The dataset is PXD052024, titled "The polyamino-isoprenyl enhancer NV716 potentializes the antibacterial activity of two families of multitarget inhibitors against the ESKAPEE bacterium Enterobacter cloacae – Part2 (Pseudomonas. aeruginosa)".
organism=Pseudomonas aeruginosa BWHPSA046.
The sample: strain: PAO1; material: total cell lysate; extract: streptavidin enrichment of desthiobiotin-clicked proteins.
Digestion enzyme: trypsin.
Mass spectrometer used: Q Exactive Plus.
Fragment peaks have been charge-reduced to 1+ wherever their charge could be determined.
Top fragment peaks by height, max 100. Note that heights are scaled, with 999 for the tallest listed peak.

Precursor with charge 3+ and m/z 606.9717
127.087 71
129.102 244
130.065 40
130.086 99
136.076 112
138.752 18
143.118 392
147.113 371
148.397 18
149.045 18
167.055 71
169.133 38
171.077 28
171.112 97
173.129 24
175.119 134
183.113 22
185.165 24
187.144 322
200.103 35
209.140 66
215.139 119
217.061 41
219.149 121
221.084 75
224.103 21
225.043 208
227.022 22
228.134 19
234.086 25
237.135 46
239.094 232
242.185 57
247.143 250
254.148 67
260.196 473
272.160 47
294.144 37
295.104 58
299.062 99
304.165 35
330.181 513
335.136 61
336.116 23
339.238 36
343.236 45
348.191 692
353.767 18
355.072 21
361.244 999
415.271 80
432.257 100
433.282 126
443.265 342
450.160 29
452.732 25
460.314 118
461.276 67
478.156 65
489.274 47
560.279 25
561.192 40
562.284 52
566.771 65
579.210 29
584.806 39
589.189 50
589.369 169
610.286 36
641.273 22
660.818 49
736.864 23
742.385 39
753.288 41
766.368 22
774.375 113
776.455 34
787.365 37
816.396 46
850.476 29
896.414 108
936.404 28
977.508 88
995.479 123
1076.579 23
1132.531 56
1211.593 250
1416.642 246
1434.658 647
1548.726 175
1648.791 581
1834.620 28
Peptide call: GITINTSHVEYD[+57.0215]SAVR
Posterior probability: 0.40
Alternatives: GITINTSHVE[+57.0215]YDSAVR (confidence 0.30)
The peaks do not settle the modification site.
Measured neutral mass: 1817.893 Da
Identified fragments, taking the likeliest candidate: 175.119 y1 | 432.257 y4 | 896.414 y7 | 995.479 y8 | 1132.531 y9 | 566.771 y9(2+) | 610.286 y10(2+) | 660.818 y11(2+) | 1434.658 y12 | 774.375 y13(2+) | 1648.791 y14 | 171.112 b2 | 272.160 b3 | 294.144 y5-NH3(2+) | 1416.642 y12-H2O | 254.148 b3-H2O | 143.118 a2 | 136.076 imm. Y